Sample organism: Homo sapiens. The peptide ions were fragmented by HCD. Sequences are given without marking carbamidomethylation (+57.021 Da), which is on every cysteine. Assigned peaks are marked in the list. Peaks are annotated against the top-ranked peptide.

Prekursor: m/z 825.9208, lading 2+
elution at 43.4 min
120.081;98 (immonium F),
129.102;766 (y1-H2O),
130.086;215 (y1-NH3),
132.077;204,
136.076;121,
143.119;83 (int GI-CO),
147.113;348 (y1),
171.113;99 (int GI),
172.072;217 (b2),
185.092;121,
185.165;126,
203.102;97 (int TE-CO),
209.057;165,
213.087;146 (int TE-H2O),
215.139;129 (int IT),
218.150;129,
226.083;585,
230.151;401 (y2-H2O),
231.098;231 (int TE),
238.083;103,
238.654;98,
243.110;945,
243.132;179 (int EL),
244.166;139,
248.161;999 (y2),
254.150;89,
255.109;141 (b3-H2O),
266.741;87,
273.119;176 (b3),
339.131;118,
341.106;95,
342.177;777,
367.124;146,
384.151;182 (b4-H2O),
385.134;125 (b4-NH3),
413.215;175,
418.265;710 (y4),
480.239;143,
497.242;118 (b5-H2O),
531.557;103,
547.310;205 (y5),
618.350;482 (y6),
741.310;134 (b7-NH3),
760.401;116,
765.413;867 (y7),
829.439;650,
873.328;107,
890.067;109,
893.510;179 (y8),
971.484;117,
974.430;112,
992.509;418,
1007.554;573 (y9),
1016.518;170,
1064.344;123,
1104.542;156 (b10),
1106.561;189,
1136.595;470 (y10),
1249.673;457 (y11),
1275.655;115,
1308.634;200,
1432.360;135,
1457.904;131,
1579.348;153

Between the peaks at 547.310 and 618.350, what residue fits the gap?
The difference is 71.040, which corresponds to alanine (A), residue mass 71.037.

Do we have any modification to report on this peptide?
None to report.

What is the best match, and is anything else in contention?
GNTELENKFAEGITK
Certainty: firm
Competing matches: none found